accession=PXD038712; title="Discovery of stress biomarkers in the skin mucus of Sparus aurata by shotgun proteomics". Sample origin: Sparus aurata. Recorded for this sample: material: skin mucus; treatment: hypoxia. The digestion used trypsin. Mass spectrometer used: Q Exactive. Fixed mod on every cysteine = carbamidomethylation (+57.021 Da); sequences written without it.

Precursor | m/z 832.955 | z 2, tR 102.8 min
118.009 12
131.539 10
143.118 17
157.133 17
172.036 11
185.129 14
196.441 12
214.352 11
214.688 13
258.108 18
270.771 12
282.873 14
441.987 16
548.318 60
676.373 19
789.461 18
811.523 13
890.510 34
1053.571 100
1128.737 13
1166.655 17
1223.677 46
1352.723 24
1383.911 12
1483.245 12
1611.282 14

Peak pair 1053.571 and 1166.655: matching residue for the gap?
Gap 113.084: leucine or isoleucine (L/I), residue mass 113.084.

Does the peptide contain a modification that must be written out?
No, nothing to report.

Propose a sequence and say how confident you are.
1. LAQEGIYTLQPYIR, probability 99%

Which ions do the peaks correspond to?
548.32 [y4]; 676.37 [y5]; 789.46 [y6]; 890.51 [y7]; 1053.57 [y8]; 1166.66 [y9]; 1223.68 [y10]; 1352.72 [y11]; 185.13 [b2]; 157.13 [a2]; 258.11 [internal QE]

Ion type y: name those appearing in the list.
y4, y5, y6, y7, y8, y9, y10 and y11.

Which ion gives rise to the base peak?
Peak at m/z 1053.571, assigned y8: the last 8 residues (YTLQPYIR), charge 1+.

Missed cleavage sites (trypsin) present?
None were missed.

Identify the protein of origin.
tRNA (cytosine(34)-C(5))-methyltransferase (NSUN2, A0A671UYM9), residues 603 to 616.